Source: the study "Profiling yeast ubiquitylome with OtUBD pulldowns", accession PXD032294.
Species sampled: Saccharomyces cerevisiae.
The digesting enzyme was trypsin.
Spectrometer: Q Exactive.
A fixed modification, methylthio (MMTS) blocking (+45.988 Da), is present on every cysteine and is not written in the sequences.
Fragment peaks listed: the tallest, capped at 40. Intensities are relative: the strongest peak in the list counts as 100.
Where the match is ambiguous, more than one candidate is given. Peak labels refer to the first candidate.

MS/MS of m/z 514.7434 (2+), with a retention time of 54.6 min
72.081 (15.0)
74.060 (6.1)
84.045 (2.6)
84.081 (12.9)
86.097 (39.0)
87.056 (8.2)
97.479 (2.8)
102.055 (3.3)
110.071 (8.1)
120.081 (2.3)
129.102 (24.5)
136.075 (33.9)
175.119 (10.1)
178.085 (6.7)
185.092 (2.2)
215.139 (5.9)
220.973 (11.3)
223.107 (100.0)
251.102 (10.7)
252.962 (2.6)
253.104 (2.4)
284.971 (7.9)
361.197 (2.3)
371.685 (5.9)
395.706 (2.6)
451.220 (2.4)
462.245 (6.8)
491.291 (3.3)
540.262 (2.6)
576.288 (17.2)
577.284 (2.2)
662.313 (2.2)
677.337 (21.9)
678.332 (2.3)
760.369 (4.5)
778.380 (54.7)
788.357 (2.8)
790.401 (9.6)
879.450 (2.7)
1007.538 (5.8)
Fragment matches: 175.119 [y1], 361.197 [y2], 462.245 [y3], 576.288 [y4], 677.337 [y5], 778.380 [y6], 251.102 [b2], 760.369 [y6-H2O], 223.107 [a2], 74.060 [immonium T], 87.056 [immonium N], 136.075 [immonium Y]
Potential peptides:
1. SYTTNTWR	confident
PTMs: none
Molecular formula: C45H65N13O15
Calculated monoisotopic mass: 1027.4723 Da
Explained intensity: 59%
Species: Saccharomyces cerevisiae